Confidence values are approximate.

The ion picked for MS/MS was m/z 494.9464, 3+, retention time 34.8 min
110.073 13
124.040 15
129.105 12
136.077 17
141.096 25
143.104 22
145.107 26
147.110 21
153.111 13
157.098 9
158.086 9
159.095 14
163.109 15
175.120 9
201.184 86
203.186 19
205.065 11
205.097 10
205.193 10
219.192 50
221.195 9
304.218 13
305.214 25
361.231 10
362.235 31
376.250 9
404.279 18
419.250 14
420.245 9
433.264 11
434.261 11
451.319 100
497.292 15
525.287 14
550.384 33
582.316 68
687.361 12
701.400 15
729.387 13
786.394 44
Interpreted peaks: imm Y at 136.077 | whole tag at 305.214 | b1 at 362.235 | y1 at 451.319 | b2 at 525.287 | y2 at 550.384 | b3 at 582.316 | b4 at 729.387 | b5 at 786.394
Peptide call: [iTRAQ8plex]-GYGFGM[Oxidation]VK[iTRAQ8plex] - confident, 99%
Molecular formula: C54[13C]14H107N15[15N]2O17S
Matched intensity: 39%
Backbone bonds with an ion: 7 of 7
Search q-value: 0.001
Species: Homo sapiens
Precursor neutral mass: 1481.817 Da
Stretches of unproven order: none

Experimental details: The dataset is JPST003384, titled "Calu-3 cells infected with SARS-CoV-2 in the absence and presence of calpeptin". The sample is from Homo sapiens. Sample conditions: strain: Calu-3; material: cells. Digestion was done with trypsin. Acquired on TripleTOF 5600.